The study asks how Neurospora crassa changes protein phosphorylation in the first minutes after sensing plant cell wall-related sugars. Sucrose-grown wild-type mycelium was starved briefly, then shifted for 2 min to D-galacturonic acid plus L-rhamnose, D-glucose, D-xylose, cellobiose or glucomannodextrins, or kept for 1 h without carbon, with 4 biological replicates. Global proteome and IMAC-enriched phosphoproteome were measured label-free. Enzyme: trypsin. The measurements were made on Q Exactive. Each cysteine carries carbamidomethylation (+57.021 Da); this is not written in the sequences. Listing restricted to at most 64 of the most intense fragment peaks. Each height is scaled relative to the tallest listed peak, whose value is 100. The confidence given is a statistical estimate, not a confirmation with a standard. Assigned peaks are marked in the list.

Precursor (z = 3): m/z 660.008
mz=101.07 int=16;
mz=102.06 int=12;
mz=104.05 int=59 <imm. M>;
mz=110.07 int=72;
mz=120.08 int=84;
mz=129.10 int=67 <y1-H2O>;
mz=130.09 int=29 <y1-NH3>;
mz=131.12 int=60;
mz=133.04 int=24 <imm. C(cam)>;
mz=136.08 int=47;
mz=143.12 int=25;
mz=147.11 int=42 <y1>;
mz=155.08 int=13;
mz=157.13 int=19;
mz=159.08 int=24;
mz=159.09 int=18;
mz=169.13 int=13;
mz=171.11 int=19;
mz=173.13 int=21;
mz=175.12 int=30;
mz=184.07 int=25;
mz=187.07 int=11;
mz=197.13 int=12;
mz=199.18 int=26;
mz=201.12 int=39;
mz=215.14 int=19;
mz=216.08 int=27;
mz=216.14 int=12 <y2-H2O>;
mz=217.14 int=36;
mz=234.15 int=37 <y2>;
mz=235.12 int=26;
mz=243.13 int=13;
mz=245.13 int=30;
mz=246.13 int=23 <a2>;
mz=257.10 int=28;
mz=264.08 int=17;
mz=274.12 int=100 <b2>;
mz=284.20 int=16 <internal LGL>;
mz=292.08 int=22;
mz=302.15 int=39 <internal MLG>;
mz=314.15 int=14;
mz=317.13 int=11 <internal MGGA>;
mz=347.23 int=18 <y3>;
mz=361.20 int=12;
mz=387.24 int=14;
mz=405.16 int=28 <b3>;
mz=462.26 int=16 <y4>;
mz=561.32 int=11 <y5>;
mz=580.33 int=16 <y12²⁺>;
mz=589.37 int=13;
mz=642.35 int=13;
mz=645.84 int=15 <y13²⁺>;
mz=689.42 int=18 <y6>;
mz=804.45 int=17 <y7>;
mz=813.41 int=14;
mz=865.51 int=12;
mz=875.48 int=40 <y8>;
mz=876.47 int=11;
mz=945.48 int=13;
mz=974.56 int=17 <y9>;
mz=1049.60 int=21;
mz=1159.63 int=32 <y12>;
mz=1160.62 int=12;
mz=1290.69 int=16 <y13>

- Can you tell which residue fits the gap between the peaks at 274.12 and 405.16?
  Observed difference: 131.04. Matching residue: methionine (M). Residue mass: 131.04.

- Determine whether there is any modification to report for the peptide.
  The answer is no.

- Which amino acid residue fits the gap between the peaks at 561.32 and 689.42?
  For a gap of 128.10, the match is lysine (K), with residue mass 128.09.

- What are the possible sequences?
  ICMLGLMGGAVADKVDISK
Assignment confidence: 0.99

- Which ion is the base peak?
  m/z: 274.12 | Ion: b2 | Description: the first 2 residues (IC), charge 1+

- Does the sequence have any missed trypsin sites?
  1, after K14.

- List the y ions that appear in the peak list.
  y1, y2, y3, y4, y5, y6, y7, y8, y9, y12 and y13.

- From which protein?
  Quinone oxidoreductase (NCU01419, Q1K6M1), residues 246 to 264.